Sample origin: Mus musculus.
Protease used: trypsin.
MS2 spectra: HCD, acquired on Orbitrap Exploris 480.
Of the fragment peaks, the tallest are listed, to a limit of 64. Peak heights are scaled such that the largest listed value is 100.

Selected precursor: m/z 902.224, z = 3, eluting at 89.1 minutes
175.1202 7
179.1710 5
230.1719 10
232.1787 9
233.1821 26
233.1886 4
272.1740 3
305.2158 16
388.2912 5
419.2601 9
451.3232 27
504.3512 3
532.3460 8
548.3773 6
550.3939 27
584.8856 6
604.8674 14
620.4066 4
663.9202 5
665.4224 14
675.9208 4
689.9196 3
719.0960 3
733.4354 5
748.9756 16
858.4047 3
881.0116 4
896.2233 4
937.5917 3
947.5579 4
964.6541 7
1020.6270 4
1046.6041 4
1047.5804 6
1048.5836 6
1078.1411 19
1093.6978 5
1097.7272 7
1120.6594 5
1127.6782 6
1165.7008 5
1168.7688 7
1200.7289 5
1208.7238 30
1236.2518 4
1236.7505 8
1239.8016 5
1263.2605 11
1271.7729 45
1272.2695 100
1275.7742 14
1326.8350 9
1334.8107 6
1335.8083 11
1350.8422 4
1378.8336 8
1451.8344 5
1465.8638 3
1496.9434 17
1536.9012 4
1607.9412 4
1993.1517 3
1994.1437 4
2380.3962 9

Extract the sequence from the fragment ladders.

The neutral mass of the precursor (m/z 902.224, 3+) is 2703.650 Da.

y ladder as read from the C-terminus, with water plus a proton (19.018) as the base:
y1 451.3232: +432.3054 = K(+304.21)
y2 550.3939: +99.0707 = V
y3 665.4224: +115.0285 = D
y4 1097.7272: +432.3048 = K(+304.21)
y5 1168.7688: +71.0416 = A
y6 1239.8016: +71.0328 = A
y7 1326.8350: +87.0334 = S
y9 1496.9434: +170.1084 = a gap that fits A + V, or G + L/I (order open)
MH+ - last y ion: 1207.71 = a gap that this step does not resolve

In the b series, reading runs from the N-terminus and begins at a proton (1.007):
b1 419.2601: +418.2528 = N with the terminal +304.21
b2 532.3460: +113.0859 = L/I
b3 964.6541: +432.3081 = K(+304.21)
b4 1093.6978: +129.0437 = E
b5 1208.7238: +115.0260 = D
b7 1378.8336: +170.1098 = a gap that fits A + V, or G + L/I (order open)
b8 1465.8638: +87.0302 = S
b9 1536.9012: +71.0374 = A
b10 1607.9412: +71.0400 = A

Partial sequence: (tmtpro)-NLK(tmtpro)ED<gap 170.1098>SAAK(tmtpro)DVK(tmtpro). Read L as L or I.

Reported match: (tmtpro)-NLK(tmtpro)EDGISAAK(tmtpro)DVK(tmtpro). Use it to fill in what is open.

The gap of 170.1098 is GI, calculated 170.106.
The whole peptide comes to 2703.628 Da, against 2703.650 measured.

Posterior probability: 0.99
Fragment ions: 1208.72 b5, 550.39 y2, 451.32 y1, 1078.14 b12++, 1496.94 y9, 305.22 cleaved tag, 748.98 y9++, 604.87 b5++, 665.42 y3, 419.26 b1, 1326.84 y7, 1378.83 b7, 532.35 b2, 964.65 b3, 1168.77 y5, 1097.73 y4, 1127.68 b13++, 584.89 y5++, 1239.80 y6, 663.92 y7++, 733.44 b8++, 1093.70 b4, 1020.63 b11++, 1607.94 b10, 1350.84 a7, 896.22 precursor-H2O+++, 1536.90 b9, 620.41 y6++, 689.92 b7++, 504.35 a2, 1465.86 b8